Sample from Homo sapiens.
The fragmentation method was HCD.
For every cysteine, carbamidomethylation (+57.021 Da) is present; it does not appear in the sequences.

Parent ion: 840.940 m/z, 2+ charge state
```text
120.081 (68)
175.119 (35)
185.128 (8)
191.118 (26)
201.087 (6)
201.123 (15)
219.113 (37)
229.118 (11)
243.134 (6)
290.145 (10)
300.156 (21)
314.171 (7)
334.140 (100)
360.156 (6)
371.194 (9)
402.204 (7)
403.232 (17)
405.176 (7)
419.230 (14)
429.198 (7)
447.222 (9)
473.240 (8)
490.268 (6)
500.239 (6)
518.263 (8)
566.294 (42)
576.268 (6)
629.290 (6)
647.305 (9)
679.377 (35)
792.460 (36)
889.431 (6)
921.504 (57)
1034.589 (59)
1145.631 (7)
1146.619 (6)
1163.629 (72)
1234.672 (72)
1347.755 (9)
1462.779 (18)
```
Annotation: 175.12 is y1, 290.15 is y2, 403.23 is y3, 566.29 is y4, 679.38 is y5, 792.46 is y6, 921.50 is y7, 1034.59 is y8, 1163.63 is y9, 1234.67 is y10, 1347.76 is y11, 1462.78 is y12, 219.11 is b2, 334.14 is b3, 447.22 is b4, 518.26 is b5, 647.31 is b6, 889.43 is b8, 1145.63 is y9-H2O, 629.29 is b6-H2O, 191.12 is a2, 419.23 is a4, 490.27 is a5, 185.13 is int(LA), 201.09 is int(AE), 201.12 is int(DL-CO), 229.12 is int(DL), 243.13 is int(EL), 300.16 is int(ADL), 314.17 is int(LAE), 371.19 is int(ADLA), 429.20 is int(DLAE), 120.08 is immonium F
Assignment: FADLAELELLYLDR
Probability: 90%
Competing matches: none
PTMs: none; Calculated monoisotopic mass: 1679.8770 Da; Matched intensity: 95%; Bond coverage: 12 of 13; Protein: Nyctalopin (NYX, Q9GZU5); Location: 269-282; Protein's organism: Homo sapiens; Measured neutral mass: 1679.865 Da